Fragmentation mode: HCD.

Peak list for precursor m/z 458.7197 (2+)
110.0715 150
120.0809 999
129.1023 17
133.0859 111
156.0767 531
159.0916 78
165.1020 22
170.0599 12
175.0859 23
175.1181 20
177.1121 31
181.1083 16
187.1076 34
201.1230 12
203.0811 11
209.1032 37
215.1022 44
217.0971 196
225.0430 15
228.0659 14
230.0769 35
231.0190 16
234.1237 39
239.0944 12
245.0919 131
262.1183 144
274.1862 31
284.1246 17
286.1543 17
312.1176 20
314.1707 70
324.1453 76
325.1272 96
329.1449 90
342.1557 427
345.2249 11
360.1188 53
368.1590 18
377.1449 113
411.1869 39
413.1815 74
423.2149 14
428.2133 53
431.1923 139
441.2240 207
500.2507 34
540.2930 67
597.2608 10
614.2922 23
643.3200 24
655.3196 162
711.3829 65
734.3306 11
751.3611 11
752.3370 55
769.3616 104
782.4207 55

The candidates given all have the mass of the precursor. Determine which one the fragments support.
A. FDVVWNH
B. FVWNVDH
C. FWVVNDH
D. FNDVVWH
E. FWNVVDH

D: FNDVVWH. Matches (b and y ions) = 2 for A, 2 for B, 2 for C, 8 for D and 2 for E.

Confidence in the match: almost certain, 99%
Marked peaks: 156.0767 y1+ +H; 342.1557 y2+ +W; 441.2240 y3+ +V; 540.2930 y4+ +V; 655.3196 y5+ +D; 769.3616 y6+ +N; 262.1183 b2+ +FN; 377.1449 b3+ +D; 324.1453 y2-H2O+; 423.2149 y3-H2O+; 752.3370 y6-NH3+; 245.0919 b2-NH3+; 360.1188 b3-NH3+; 234.1237 a2+; 187.1076 int DV-CO; 215.1022 int DV; 230.0769 int ND; 286.1543 int VW; 314.1707 int DVV; 329.1449 int NDV; 428.2133 int NDVV; 500.2507 int DVVW; 110.0715 Imm-H; 120.0809 Imm-F; 159.0916 Imm-W